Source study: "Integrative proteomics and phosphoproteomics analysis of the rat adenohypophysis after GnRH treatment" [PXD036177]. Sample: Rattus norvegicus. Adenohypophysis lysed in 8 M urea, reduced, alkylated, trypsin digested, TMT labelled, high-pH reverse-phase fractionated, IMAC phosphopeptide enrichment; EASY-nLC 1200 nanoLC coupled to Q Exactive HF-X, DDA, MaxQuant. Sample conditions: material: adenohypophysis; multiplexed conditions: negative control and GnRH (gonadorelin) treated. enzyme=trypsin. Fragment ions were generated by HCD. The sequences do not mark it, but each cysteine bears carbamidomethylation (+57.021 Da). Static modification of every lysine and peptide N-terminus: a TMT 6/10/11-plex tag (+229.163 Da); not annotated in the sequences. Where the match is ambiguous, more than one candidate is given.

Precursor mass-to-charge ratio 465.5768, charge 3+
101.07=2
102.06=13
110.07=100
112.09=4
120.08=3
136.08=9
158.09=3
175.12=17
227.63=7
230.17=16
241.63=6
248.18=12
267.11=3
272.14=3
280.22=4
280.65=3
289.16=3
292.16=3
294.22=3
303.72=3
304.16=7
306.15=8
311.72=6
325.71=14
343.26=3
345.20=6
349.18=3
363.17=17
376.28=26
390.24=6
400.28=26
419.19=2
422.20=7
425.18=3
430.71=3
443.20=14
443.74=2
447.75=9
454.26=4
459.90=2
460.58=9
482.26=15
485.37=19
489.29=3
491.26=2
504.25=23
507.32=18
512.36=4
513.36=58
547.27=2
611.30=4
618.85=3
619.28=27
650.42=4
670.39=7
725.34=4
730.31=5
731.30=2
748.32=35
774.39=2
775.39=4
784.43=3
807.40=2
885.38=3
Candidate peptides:
* DHENYMK [secure]
Modified residues: only the fixed ones
Precursor mass error: +1.4 ppm
Bonds covered: 6 of 6
Protein match: Protein-L-isoaspartate O-methyltransferase domain-containing protein 1 (Pcmtd1, A0A8I5YBY9)
Position in protein: 179-185
Peak labels: 376.28 (y1) | 507.32 (y2) | 670.39 (y3) | 784.43 (y4) | 345.20 (b1) | 482.26 (b2) | 241.63 (b2++) | 611.30 (b3) | 306.15 (b3++) | 725.34 (b4) | 363.17 (b4++) | 454.26 (a2) | 459.90 (precursor-NH3+++) | 102.06 (immonium E) | 110.07 (immonium H) | 136.08 (immonium Y) | 230.17 (whole tag)